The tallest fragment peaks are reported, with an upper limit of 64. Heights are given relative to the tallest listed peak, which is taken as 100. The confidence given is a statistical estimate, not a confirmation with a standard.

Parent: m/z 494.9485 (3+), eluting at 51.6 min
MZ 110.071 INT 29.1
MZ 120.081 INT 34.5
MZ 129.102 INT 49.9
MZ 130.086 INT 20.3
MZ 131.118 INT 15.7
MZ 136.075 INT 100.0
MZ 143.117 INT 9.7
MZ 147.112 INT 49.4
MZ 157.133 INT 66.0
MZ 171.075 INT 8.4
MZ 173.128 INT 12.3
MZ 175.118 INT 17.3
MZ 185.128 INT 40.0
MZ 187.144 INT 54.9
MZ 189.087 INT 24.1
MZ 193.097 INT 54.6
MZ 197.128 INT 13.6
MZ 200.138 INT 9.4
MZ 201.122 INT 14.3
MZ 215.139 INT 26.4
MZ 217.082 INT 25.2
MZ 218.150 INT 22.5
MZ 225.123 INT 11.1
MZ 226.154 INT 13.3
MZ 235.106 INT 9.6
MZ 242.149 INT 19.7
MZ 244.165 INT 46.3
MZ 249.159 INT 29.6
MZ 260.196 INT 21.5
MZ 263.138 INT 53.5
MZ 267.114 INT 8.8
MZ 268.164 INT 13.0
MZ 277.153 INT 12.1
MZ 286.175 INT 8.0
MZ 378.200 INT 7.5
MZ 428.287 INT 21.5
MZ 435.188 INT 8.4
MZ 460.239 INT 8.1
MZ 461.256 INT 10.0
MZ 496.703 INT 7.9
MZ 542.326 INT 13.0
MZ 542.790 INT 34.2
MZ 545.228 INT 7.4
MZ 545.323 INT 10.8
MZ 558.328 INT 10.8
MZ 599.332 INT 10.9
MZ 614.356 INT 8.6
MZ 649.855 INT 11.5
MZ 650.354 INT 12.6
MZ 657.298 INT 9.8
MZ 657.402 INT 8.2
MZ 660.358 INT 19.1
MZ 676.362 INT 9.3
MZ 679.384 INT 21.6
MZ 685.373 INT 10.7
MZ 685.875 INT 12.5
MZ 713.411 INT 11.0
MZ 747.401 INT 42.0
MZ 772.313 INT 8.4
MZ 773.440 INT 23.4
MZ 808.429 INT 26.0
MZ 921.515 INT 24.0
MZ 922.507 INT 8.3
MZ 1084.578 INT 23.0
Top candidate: LATIYLEHNPIAK - 0.99
Molecular formula: C69H111N17O19
Precursor mass error: -0.4 ppm
Intensity explained: 60%
Observed mass: 1481.824 Da
Residues whose order the peaks leave open: P10-I11
Ion assignments: 110.071 -> imm H, 129.102 -> y_1-H2O, 130.086 -> y_1-NH3, 136.075 -> imm Y, 147.112 -> y_1, 157.133 -> a_2, 185.128 -> b_2, 187.144 -> TI-CO internal, 197.128 -> TI-H2O internal, 200.138 -> y_2-H2O, 201.122 -> y_2-NH3, 215.139 -> TI internal, 218.150 -> y_2, 249.159 -> IY-CO internal, 268.164 -> b_3-H2O, 277.153 -> IY internal, 286.175 -> b_3, 378.200 -> TIY internal, 428.287 -> y_4, 461.256 -> y_8++, 542.326 -> y_5, 542.790 -> y_9++, 599.332 -> y_10++, 649.855 -> y_11++, 650.354 -> y_11++ isotope, 657.402 -> b_6-H2O, 660.358 -> b_12-NH3++, 676.362 -> y_12-H2O++, 679.384 -> y_6, 685.373 -> y_12++, 685.875 -> y_12++ isotope, 808.429 -> y_7, 921.515 -> y_8, 1084.578 -> y_9

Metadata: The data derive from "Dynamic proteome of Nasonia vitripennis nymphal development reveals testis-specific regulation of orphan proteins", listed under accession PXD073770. The sample was prepared from Nasonia vitripennis. Digested with trypsin. Instrument = Q Exactive HF.